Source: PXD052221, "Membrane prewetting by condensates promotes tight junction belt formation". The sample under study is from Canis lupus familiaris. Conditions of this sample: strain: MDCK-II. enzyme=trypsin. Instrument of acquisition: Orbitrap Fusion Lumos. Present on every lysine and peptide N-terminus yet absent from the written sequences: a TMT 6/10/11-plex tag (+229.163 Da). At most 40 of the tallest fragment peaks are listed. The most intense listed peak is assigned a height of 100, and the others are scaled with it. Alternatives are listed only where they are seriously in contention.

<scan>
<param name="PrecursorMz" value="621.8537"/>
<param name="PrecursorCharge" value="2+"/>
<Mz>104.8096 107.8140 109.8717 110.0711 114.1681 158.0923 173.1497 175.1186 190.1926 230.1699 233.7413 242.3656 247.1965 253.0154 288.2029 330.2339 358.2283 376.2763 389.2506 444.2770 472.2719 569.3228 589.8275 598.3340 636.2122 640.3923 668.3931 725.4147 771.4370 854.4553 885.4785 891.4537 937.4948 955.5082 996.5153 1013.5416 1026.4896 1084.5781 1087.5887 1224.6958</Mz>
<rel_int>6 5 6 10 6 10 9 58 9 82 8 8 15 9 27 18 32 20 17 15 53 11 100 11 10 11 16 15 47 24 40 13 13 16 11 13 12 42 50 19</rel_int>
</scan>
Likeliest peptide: QNPVGETLR (99%)
Chemical formula: C50[13C]4H92N15[15N]O17
Mass error: -0.2 ppm
Backbone bonds with an ion: 8 of 8
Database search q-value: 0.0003
Neutral mass: 1241.693 Da
Order taken from the database: none
Interpreted peaks:
y1-NH3	158.0923
y1	175.1186
tag ion	230.1699
y2	288.2029
a1	330.2339
b1	358.2283
y3	389.2506
a2	444.2770
b2	472.2719
b3	569.3228
b4	668.3931
b5	725.4147
y7	771.4370
b6	854.4553
y8	885.4785
b7-H2O	937.4948
b7	955.5082